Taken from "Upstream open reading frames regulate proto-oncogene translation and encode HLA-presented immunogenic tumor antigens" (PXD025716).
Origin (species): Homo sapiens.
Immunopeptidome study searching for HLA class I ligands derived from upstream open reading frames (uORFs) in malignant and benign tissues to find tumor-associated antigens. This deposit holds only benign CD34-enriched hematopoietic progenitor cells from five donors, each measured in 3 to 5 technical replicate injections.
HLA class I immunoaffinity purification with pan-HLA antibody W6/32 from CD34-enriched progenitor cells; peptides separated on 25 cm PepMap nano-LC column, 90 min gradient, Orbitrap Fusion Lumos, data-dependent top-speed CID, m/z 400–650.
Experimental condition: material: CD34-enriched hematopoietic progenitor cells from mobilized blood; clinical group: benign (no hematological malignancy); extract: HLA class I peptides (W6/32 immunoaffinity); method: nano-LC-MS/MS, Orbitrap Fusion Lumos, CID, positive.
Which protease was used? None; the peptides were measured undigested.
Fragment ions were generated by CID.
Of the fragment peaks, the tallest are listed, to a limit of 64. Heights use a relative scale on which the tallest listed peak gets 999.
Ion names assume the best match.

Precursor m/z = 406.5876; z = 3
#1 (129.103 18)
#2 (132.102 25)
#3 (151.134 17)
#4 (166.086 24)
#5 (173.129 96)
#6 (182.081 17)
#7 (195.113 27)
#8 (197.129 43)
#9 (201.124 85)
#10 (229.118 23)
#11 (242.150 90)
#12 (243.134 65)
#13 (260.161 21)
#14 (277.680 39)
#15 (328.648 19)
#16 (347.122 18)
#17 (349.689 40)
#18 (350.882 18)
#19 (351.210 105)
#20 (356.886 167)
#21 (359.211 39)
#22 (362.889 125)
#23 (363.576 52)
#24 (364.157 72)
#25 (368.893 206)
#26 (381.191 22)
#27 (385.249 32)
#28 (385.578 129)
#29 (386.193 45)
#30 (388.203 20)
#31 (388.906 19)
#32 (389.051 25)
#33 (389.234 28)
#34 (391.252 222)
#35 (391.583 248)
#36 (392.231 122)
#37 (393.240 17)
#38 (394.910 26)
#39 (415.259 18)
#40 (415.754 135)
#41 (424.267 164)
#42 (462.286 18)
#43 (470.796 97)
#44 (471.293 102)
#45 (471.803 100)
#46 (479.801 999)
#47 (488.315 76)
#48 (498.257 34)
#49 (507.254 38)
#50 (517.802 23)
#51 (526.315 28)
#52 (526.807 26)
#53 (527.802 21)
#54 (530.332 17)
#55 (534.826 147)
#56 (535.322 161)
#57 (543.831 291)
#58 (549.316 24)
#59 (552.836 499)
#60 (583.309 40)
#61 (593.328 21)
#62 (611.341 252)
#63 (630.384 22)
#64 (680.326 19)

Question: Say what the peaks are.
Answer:
132.102,y(1) +L
260.161,y(2) +Q
277.680,b(4)++
359.211,b(5)++ +Y
415.754,b(6)++ +I
479.801,b(7)++ +K
543.831,b(8)++ +Q
242.150,y(2)-H2O
243.134,y(2)-NH3
470.796,b(7)-H2O++
471.293,b(7)-NH3++
534.826,b(8)-H2O++
535.322,b(8)-NH3++

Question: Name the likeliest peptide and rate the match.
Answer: QRLRYIKQL
Chance of being right: 0.99
Could also be: nothing close